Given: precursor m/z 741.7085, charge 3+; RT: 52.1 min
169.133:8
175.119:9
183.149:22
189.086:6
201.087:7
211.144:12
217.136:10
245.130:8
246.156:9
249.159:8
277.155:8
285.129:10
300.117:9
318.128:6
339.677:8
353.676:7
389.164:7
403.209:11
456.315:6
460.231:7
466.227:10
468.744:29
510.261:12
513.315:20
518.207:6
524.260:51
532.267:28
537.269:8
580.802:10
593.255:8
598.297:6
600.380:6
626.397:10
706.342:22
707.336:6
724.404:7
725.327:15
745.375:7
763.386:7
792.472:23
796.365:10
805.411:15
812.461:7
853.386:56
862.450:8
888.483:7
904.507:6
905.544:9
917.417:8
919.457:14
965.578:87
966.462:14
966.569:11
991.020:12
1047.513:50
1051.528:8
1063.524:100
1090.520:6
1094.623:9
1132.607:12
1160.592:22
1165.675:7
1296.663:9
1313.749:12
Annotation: internal IP-28 at 183.149, internal IP at 211.144, b7(2+) at 353.676, b8(2+) at 403.209, b10(2+) at 460.231, y4 at 466.227, b11(2+) at 524.260, y11(2+) at 532.267, y5 at 537.269, b12(2+) at 580.802, b6 at 593.255, b7 at 706.342, y7 at 725.327, y8 at 796.365, b8 at 805.411, y9 at 853.386, b10 at 919.457, y10 at 966.462, b11 at 1047.513, y11 at 1063.524, a12 at 1132.607, b12 at 1160.592
Peptide matches:
* FHGGHGIVGGQIPLGAGMAFGDK [0.99]
PTMs: none
Chemical formula: C100H151N29O27S
Precursor error: -0.8 ppm
Share of listed intensity explained: 52%
Bond coverage: 12 of 22
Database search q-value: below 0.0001
Neutral mass: 2222.104 Da
Residues the ladder does not order: F1-G6, G17-M18, F20-K23
Probable second peptide in the scan: TSEAEPLEIPLQR (2+, m/z 741.89): y1 at 175.119, b2 at 189.086, b3 at 318.128, b4 at 389.164, y4 at 513.315, b5 at 518.207, y5 at 626.397, y8 at 965.578, y9 at 1094.623

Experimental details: Origin (species): Maribacter sp. MAR_2009_72. Sample details: strain: MAR_2009_72 (DSM 29384); material: cells; medium: HaHa_100V with 0.3 g/L casamino acids; treatment: galactose; dose: 2 g/L; time: harvest at OD600 0.25. Proteins were digested with trypsin. Instrument: Q Exactive HF; fragmentation: HCD.